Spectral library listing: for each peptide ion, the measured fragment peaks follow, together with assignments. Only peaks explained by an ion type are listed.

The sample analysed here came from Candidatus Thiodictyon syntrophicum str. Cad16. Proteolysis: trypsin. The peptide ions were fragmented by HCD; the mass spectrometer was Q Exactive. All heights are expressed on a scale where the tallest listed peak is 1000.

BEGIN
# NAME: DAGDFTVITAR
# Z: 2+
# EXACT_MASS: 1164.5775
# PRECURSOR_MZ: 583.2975
# Ion m/z | RA | label
660.405 | 1000 | y6
159.077 | 835 | a2
807.475 | 721 | y7
187.072 | 565 | b2
460.288 | 483 | y4
979.525 | 441 | y9
559.357 | 409 | y5
244.093 | 185 | b3
359.121 | 182 | b4
175.119 | 166 | y1
347.203 | 134 | y3
961.508 | 129 | y9-H2O
120.081 | 117 | immonium F
922.497 | 101 | y8
END
Posterior probability: 99%

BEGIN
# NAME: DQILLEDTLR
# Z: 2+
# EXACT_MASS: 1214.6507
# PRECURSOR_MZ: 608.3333
# Ion m/z | RA | label
244.093 | 1000 | b2
859.487 | 880 | y7
972.573 | 517 | y8
746.405 | 481 | y6
357.176 | 254 | b3
633.320 | 225 | y5
227.065 | 182 | b2-NH3
389.250 | 126 | y3
175.118 | 87 | y1
END
Posterior probability: 99%

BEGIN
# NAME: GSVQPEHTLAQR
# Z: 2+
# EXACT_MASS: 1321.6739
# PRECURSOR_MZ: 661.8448
# Ion m/z | RA | label
951.501 | 1000 | y8
226.119 | 269 | b3-H2O
531.772 | 204 | y9-NH3 2+
725.405 | 156 | y6
476.253 | 155 | y8 2+
228.134 | 134 | internal VQ
531.280 | 114 | y9-H2O 2+
588.347 | 103 | y5
1079.556 | 87 | y9
363.206 | 78 | y6 2+
244.129 | 77 | b3
854.449 | 63 | y7
374.215 | 58 | y3
653.335 | 53 | precursor-NH3 2+
175.119 | 49 | y1
487.299 | 48 | y4
1062.538 | 45 | y9-NH3
354.201 | 41 | y6-H2O 2+
934.478 | 38 | y8-NH3
652.839 | 37 | precursor-H2O 2+
372.188 | 23 | b4
354.178 | 21 | b4-H2O
933.493 | 20 | y8-H2O
589.819 | 19 | y10 2+
467.249 | 16 | y8-H2O 2+
315.166 | 15 | internal SVQ
735.343 | 14 | b7
633.334 | 14 | y11 2+
216.134 | 13 | a3
303.178 | 13 | y2
418.721 | 12 | y7-H2O 2+
364.159 | 12 | internal PEH
344.192 | 10 | a4
END
Posterior probability: 99%

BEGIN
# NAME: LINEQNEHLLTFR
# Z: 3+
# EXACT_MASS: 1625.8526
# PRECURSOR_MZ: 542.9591
# Ion m/z | RA | label
199.180 | 1000 | a2
649.401 | 517 | y5
700.848 | 500 | y11 2+
536.318 | 396 | y4
1029.543 | 273 | y8
423.234 | 178 | y3
393.734 | 144 | y6 2+
227.175 | 128 | b2
226.082 | 125 | internal NE-H2O
915.503 | 113 | y7
786.460 | 109 | y6
634.823 | 109 | y10-H2O 2+
322.187 | 107 | y2
120.081 | 104 | immonium F
244.092 | 96 | internal NE
216.099 | 61 | internal NE-CO
END
Posterior probability: 99%

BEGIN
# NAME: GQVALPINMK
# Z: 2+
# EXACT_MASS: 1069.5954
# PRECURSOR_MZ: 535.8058
# Ion m/z | RA | label
602.333 | 1000 | y5
186.087 | 906 | b2
786.457 | 363 | y7
169.061 | 334 | b2-NH3
392.196 | 298 | y3
325.187 | 288 | internal PIN
715.417 | 248 | y6
885.526 | 240 | y8
285.156 | 209 | b3
375.169 | 143 | y3-NH3
456.228 | 62 | internal PINM
356.193 | 52 | b4
185.128 | 47 | internal AL
129.102 | 45 | y1-H2O
171.113 | 45 | internal VA
143.118 | 40 | internal VA-CO
438.269 | 38 | internal LPIN
339.166 | 36 | b4-NH3
585.307 | 36 | y5-NH3
505.283 | 36 | y4
157.133 | 35 | internal AL-CO
147.113 | 35 | y1
158.092 | 22 | a2
END
Posterior probability: 99%